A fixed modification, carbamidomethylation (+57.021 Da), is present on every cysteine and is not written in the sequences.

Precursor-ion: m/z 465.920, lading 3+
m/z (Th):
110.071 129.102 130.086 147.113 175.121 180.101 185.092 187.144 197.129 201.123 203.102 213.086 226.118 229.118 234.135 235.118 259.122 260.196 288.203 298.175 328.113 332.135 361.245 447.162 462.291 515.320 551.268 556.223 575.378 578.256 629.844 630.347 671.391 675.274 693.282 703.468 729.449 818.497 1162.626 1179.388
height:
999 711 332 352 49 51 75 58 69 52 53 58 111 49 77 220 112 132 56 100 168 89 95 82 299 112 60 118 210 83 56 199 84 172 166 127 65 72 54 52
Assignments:
imm. H	110.07
y1-18	129.10
y1-17	130.09
y1	147.11
PD-28 internal	185.09
DL-28 internal	201.12
TT internal	203.10
PD internal	213.09
DL internal	229.12
b2	235.12
y2	260.20
PDD internal	328.11
b3-18	332.14
y3	361.25
b4-18	447.16
y4	462.29
PDDLD internal	556.22
y5	575.38
b5	578.26
y11^2+	629.84
b6-18	675.27
b6	693.28
y6	703.47
y7	818.50
Shortlist:
#1 HPDDLDKITTLK, confident, 99%
Chemical formula: C61H102N16O21 | Backbone bonds with an ion: 9 of 11 | Protein's organism: Sordaria macrospora

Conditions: The sample was prepared from Sordaria macrospora. The sample was digested using trypsin.